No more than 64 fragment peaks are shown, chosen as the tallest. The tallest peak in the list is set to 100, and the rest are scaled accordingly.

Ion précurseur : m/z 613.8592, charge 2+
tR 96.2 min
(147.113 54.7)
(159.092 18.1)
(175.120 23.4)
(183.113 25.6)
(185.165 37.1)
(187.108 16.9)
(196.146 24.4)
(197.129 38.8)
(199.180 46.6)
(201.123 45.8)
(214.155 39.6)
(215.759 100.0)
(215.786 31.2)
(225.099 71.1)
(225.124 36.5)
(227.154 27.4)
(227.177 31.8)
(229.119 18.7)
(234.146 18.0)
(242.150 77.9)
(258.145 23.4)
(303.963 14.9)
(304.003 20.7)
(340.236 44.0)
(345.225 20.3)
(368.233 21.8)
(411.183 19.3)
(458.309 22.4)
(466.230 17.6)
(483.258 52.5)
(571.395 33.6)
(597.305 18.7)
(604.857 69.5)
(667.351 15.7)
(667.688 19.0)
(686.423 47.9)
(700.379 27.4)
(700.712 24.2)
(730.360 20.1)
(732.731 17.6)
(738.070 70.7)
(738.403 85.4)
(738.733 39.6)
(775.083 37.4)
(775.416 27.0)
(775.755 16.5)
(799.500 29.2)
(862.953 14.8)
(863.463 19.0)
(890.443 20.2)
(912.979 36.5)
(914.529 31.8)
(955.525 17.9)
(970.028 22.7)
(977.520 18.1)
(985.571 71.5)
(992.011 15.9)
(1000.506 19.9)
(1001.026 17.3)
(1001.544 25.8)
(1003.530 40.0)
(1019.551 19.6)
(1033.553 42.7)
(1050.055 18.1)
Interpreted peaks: 242.15 [b2]; 985.57 [y9]; 604.86 [precursor-H2O++]; 686.42 [y6]; 214.16 [a2]; 225.12 [b2-NH3]; 571.40 [y5]; 914.53 [y8]; 799.50 [y7]; 175.12 [y1]; 458.31 [y4]; 345.23 [y3]; 411.18 [b4-NH3]
Ranked matches: {"QLADLDLLGIR": 0.98}
Chemical formula: C54H95N15O17 | Calculated mass: 1225.7030 Da | Error: +0.7 ppm | Intensity explained: 25% | Order not fixed by the main ion series: Q1-L2, G9-I10

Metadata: The sample analysed here came from Bos taurus. Recorded for this sample: material: testes parenchyma. Digested with trypsin. Precursors were fragmented using HCD; instrument: Q Exactive.